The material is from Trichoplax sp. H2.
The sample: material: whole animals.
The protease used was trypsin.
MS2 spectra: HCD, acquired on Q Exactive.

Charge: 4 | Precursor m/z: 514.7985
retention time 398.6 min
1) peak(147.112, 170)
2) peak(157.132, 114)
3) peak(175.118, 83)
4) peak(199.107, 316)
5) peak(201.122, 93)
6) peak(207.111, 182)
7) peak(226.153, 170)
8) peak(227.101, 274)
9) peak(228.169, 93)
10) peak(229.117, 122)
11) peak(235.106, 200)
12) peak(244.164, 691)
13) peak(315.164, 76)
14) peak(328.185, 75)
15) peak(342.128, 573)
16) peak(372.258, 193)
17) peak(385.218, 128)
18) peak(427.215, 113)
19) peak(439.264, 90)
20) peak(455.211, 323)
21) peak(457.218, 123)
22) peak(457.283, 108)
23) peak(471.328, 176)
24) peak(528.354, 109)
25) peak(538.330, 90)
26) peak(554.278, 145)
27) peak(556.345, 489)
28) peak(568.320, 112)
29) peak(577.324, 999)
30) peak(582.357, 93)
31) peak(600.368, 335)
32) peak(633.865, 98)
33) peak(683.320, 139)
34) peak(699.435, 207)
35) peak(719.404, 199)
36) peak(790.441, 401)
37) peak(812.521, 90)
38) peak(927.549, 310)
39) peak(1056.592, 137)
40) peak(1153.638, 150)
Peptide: KIGASVYALPEDLVEVKPK
Assignment confidence: very strong
Lower-ranked matches: none
PTMs: none | Elemental formula: C95H158N22O28 | Precursor error: +1.6 ppm | Protein match: Fimbrin (TRIADDRAFT_59479, B3S5U5) | Location: 585-603 | Residues whose order the peaks leave open: K1-V6
Peak identities: 147.112 -> y1, 244.164 -> y2, 372.258 -> y3, 471.328 -> y4, 600.368 -> y5, 699.435 -> y6, 812.521 -> y7, 927.549 -> y8, 1056.592 -> y9, 1153.638 -> y10, 577.324 -> y10 2+, 385.218 -> y10 3+, 633.865 -> y11 2+, 556.345 -> b6, 719.404 -> b7, 790.441 -> b8, 226.153 -> y2-H2O, 582.357 -> y5-H2O, 568.320 -> y10-H2O 2+, 439.264 -> b5-H2O, 538.330 -> b6-H2O, 199.107 -> int PE-CO, 201.122 -> int DL-CO, 207.111 -> int YA-CO, 227.101 -> int PE, 228.169 -> int VK, 229.117 -> int DL, 235.106 -> int YA, 315.164 -> int GASV, 328.185 -> int DLV, 342.128 -> int PED, 455.211 -> int LPED, 554.278 -> int PEDLV, 683.320 -> int PEDLVE